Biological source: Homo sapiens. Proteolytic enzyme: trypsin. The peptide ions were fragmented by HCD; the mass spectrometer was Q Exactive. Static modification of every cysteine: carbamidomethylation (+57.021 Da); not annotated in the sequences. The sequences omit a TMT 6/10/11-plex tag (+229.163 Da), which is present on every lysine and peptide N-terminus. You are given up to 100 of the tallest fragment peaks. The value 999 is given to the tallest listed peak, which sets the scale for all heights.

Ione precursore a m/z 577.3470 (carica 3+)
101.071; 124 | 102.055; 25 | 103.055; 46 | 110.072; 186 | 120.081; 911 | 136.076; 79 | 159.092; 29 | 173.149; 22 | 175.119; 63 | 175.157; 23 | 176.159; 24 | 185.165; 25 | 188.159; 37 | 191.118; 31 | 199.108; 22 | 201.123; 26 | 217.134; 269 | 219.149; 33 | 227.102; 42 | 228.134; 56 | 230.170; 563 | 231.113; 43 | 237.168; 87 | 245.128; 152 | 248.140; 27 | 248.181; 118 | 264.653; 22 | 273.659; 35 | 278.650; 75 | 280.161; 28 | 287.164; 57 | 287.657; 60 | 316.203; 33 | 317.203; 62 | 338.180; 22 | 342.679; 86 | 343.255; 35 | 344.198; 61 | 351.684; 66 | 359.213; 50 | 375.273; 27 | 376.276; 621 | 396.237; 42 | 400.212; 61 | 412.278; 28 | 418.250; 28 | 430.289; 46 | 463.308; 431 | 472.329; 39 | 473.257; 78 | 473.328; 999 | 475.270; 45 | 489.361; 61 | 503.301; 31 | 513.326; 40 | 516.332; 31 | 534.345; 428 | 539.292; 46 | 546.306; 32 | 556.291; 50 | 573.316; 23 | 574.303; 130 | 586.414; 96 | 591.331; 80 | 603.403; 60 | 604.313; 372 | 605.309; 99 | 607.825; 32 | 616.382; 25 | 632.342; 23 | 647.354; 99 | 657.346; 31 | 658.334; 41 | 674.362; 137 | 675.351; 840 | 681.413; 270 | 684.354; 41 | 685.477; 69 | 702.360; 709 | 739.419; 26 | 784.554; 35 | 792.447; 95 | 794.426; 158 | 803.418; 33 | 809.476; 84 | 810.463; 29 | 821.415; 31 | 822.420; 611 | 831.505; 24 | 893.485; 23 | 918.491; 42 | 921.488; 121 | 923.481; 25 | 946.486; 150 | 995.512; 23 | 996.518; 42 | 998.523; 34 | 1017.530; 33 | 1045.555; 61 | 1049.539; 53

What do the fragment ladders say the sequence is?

The precursor has m/z 577.3470 and charge 3+, which gives a neutral mass of 1729.019 Da.

y series, read from the C-terminus, beginning at water plus a proton (19.018):
y1 376.276: +357.258 = K(+229.16)
y2 473.328: +97.052 = P
y3 586.414: +113.086 = L/I
y4 685.477: +99.063 = V
y5 784.554: +99.077 = V
MH+ exceeds the last y ion by 945.47, corresponding to a gap of unknown composition

The b-ion series, read from the N-terminus, with a start of 1.007 (one proton):
b1 359.213: +358.206 = E with the terminal +229.16
b2 473.257: +114.044 = N
b3 574.303: +101.046 = T
b4 702.360: +128.057 = Q
b6 946.486: +244.126 = a gap that fits F + P, or L/I + M (order open)
b7 1045.555: +99.069 = V

That gives ENTQ(244.126 Da)VVLPK; these steps do not settle the rest. Each L may be isoleucine.

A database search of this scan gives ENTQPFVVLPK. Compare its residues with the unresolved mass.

The gap of 244.126 is PF, calculated 244.121.
Its calculated mass is 1729.018 Da, and the precursor gives 1729.019.

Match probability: 99%
What each peak is: 473.328 is y2, 120.081 is imm(F), 702.360 is b4, 376.276 is y1, 230.170 is intact tag, 946.486 is b6, 574.303 is b3, 101.071 is imm(Q), 586.414 is y3, 237.168 is y2(2+), 473.257 is b2, 685.477 is y4, 1045.555 is b7, 344.198 is int. PFV, 359.213 is b1, 556.291 is b3-18, 918.491 is a6, 684.354 is b4-18, 784.554 is y5, 546.306 is a3, 102.055 is imm(E)
Probable second peptide in the scan: STGEAFVQFASK (3+, m/z 577.32): 418.250 is b2, 463.308 is y2, 475.270 is b3, 534.345 is y3, 604.313 is b4, 675.351 is b5, 681.413 is y4, 809.476 is y5, 822.420 is b6, 921.488 is b7